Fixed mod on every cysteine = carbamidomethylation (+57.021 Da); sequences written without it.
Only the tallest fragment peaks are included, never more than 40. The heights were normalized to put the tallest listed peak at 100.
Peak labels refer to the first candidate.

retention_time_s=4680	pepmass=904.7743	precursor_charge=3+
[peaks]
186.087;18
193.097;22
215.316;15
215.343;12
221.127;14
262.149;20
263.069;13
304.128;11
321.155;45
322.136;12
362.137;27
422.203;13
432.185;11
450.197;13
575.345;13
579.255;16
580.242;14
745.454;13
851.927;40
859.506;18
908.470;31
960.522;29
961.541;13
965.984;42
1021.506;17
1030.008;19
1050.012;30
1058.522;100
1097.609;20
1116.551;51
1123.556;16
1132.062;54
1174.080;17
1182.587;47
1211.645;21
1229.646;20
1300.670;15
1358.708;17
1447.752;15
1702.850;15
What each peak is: y2 at 262.149 | y5 at 575.345 | y7 at 745.454 | y8 at 859.506 | y10 at 1097.609 | y11 at 1211.645 | y12 at 1358.708 | y15 at 1702.850 | y15 2+ at 851.927 | y16 2+ at 908.470 | y17 2+ at 965.984 | y18 2+ at 1030.008 | y19 2+ at 1058.522 | y20 2+ at 1132.062 | y21 2+ at 1182.587 | b3 at 186.087 | b5 at 450.197 | y18-NH3 2+ at 1021.506 | y19-NH3 2+ at 1050.012 | y20-NH3 2+ at 1123.556 | y21-NH3 2+ at 1174.080 | b5-H2O at 432.185 | b6-H2O at 579.255 | a5 at 422.203
Sequence: GAGYTFGQDISEQFNHTNGLTLVSR (confidence 99%)
Modifications: none
Error: +2.6 ppm
Intensity explained: 65%
Bonds covered: 15 of 24
Neutral mass: 2711.301 Da
Order not fixed by the main ion series: G1-G3, S11-Q13, H16-T17, G19-L20, T21-V23, S24-R25

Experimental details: Digestion enzyme: trypsin. Note that the data were acquired on Q Exactive HF-X with HCD fragmentation.